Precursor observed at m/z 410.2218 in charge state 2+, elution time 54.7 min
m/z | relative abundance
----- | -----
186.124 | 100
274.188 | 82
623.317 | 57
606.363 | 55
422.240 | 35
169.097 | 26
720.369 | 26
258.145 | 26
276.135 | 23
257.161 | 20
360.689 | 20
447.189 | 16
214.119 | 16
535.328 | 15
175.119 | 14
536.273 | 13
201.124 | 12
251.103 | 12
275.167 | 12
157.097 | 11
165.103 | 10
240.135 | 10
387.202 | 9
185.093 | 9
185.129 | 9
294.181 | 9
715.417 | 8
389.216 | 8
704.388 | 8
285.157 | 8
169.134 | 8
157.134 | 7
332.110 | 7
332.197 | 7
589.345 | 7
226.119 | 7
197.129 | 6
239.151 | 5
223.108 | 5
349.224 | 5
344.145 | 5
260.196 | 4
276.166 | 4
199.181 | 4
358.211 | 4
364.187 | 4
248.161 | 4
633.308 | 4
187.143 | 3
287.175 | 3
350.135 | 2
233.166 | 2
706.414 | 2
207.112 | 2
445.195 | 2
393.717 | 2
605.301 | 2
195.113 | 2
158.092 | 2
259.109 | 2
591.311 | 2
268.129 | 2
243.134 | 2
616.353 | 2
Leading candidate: VPSFDVR, 99%
Mods: none; Formula: C37H58N10O11; Monoisotopic mass: 818.4287 Da; Mass error: +0.5 ppm; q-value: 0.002; Neutral mass: 818.429 Da
Labelled peaks: {"158.092": "y1-NH3", "169.134": "a2", "175.119": "y1", "197.129": "b2", "257.161": "y2-NH3", "274.188": "y2", "350.135": "internal-SFD", "360.689": "y6²⁺", "389.216": "y3", "447.189": "internal-PSFD", "605.301": "y5-H2O", "623.317": "y5", "720.369": "y6"}

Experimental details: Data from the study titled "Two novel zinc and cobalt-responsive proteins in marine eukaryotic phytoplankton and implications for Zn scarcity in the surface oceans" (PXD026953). Digestion protease: trypsin. For these measurements the instrument was Q Exactive.